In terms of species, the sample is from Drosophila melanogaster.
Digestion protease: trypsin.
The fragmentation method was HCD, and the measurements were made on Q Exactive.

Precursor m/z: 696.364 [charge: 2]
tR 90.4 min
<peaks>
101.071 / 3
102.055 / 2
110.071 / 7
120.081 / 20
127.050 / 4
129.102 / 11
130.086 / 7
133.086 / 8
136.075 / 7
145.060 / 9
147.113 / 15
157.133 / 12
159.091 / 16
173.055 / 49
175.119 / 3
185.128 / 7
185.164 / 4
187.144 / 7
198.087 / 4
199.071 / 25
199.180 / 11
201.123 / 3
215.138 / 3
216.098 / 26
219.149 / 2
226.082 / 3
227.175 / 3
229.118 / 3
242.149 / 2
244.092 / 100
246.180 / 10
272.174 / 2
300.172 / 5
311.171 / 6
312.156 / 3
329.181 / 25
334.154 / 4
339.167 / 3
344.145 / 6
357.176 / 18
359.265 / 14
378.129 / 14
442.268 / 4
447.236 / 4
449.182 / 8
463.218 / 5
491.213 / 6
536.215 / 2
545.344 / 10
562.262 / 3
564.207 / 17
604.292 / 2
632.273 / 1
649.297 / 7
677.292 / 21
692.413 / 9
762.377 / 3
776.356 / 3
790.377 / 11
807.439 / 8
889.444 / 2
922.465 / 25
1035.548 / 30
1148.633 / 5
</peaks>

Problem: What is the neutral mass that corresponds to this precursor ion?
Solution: In daltons, 1390.713, from (m/z − 1.00728) × 2.

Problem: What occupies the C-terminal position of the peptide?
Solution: Lysine (K).

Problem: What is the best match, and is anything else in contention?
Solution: N[+0.9840]GAIIDDFWLVK (very high)

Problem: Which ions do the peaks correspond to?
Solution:
imm. F: 120.081
y1-18: 129.102
y1-17: 130.086
a2: 145.060
y1: 147.113
int AI-28: 157.133
imm. W: 159.091
b2: 173.055
int AI: 185.128
int II-28: 199.180
int ID-28: 201.123
a3: 216.098
b3-18: 226.082
int II: 227.175
int ID: 229.118
int GAI: 242.149
b3: 244.092
y2: 246.180
int WL-28: 272.174
int WL: 300.172
a4: 329.181
int FW: 334.154
b4-18: 339.167
int IDD: 344.145
b4: 357.176
y3: 359.265
int DDF: 378.129
int FWL: 447.236
int DFW: 449.182
int IDDF: 491.213
y4: 545.344
int DFWL: 562.262
int DDFW: 564.207
y5: 692.413
y6: 807.439
y7: 922.465
y8: 1035.548
y9: 1148.633

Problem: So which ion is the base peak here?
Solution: m/z 244.092 corresponds to b3, i.e. the first 3 residues (NGA), charge 1+.